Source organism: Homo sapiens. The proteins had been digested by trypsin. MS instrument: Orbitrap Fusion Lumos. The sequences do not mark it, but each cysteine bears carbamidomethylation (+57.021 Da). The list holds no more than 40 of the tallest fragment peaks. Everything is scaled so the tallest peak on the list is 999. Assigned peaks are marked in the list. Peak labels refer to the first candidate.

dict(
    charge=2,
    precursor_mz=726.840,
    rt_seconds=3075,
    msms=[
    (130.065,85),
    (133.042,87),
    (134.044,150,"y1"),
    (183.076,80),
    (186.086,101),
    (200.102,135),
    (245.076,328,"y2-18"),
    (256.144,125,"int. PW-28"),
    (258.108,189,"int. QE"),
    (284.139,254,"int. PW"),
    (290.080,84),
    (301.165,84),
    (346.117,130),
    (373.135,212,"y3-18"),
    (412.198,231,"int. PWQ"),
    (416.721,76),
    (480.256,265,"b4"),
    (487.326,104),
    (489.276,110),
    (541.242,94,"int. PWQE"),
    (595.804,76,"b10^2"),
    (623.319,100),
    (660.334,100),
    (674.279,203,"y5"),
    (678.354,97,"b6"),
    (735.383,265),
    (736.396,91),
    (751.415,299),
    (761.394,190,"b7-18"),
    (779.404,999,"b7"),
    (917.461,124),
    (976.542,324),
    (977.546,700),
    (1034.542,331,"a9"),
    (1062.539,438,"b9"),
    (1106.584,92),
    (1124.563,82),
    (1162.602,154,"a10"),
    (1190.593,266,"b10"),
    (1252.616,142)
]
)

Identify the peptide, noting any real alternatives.
* RPPEPTTPWQED | very high, 99%

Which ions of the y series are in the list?
y1 and y5.

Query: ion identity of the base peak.
m/z: 779.404 | Ion: b7 | Description: the first 7 residues (RPPEPTT), charge 1+

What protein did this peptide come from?
NADH dehydrogenase [ubiquinone] 1 beta subcomplex subunit 11, mitochondrial (NDUFB11, Q9NX14), residues 47 to 58.